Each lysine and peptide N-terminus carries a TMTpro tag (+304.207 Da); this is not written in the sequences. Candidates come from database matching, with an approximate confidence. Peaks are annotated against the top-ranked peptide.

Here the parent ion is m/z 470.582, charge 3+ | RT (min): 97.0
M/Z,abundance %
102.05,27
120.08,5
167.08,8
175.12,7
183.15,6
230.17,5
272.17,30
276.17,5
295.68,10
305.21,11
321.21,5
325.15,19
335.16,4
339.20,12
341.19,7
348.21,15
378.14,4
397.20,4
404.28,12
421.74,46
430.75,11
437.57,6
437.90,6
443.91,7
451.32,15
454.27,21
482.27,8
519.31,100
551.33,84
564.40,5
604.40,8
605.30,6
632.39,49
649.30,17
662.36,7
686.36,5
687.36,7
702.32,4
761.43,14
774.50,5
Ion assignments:
y1 +R: 175.12
y2 +P: 272.17
y5 +PIS(+79.97): 649.30
y5²⁺: 325.15
b1 +V: 404.28
b2 +D: 519.31
b3 +L: 632.39
b4 +E: 761.43
y3-H3PO4: 341.19
y4-H3PO4: 454.27
y5-H3PO4: 551.33
y5-H3PO4²⁺: 276.17
a3: 604.40
PIS(+79.97) internal: 378.14
imm. E: 102.05
tag ion: 305.21
Potential peptides:
  VDLEPIS(+79.97)PR (high, 98%)
Modifications: phosphorylation on S7
Cleavages seen: 6 of 8
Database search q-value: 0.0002
Observed mass: 1408.724 Da
Order taken from the database: P5-S7

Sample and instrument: The sample: fraction: 5. For digestion, trypsin was used. Fragmentation = HCD.